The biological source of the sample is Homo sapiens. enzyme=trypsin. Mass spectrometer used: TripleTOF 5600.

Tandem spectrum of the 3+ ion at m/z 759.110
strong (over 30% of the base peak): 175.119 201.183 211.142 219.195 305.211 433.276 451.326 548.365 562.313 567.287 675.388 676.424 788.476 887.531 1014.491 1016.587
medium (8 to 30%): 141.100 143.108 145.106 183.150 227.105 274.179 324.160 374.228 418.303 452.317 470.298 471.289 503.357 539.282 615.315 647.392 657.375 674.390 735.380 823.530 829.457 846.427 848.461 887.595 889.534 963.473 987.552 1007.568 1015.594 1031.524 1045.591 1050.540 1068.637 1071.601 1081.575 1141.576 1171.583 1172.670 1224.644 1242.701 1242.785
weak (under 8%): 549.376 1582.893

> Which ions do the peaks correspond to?
cleaved tag (305.211), b1 (433.276), y1 (451.326), y2 (548.365), b2 (562.313), a3 (647.392), b3-H2O (657.375), b3 (675.388), y4 (676.424), b4 (788.476), b5 (887.531), b6 (1016.587), b8 (1242.701), b11-NH3 (1582.893)

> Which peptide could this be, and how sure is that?
[+304.2054]-QEILVEPEPLFGAPK[+304.2054] (confidence 0.99)